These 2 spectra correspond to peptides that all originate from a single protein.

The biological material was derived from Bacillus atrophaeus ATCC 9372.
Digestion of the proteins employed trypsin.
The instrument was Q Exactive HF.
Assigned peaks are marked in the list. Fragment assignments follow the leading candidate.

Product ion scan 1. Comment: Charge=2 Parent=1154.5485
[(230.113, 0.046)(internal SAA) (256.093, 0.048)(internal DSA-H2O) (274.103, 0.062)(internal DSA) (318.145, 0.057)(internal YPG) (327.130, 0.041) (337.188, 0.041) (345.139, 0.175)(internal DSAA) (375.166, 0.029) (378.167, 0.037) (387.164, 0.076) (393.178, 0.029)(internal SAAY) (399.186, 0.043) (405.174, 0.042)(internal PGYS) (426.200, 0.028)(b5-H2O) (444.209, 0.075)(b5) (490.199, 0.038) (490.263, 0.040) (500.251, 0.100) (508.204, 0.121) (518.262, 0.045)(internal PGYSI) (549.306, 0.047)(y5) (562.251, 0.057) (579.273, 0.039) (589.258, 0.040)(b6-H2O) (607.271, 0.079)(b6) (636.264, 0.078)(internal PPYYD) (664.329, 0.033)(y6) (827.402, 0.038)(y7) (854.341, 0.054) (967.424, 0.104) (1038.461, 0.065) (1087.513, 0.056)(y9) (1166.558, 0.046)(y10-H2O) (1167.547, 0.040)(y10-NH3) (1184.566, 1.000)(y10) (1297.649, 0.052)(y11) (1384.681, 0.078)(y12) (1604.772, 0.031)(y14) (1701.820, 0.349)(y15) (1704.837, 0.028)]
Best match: VDSAAYPGYSIPPYYDSMIAK
Certainty: 99%

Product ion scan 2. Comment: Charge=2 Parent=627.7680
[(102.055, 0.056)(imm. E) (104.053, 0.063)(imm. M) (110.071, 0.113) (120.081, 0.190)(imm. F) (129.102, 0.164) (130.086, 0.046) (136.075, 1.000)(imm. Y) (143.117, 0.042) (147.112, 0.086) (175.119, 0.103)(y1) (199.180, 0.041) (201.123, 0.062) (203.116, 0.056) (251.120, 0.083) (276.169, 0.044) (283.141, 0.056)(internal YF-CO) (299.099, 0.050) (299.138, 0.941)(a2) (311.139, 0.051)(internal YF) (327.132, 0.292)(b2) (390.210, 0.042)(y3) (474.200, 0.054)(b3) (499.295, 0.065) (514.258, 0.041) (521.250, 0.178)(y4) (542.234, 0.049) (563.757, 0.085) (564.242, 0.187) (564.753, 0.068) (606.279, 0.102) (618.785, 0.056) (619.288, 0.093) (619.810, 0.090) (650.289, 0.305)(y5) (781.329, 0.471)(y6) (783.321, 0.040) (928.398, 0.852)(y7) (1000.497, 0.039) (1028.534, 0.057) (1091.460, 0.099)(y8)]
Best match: YYFMEMNTR
Certainty: 99%

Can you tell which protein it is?
Biotin carboxylase (BATR1942_10485, A0ABN3ZAQ7).

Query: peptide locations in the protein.
YYFMEMNTR (285-293), VDSAAYPGYSIPPYYDSMIAK (369-389).

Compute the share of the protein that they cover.
7% of the sequence (30 out of 450 residues).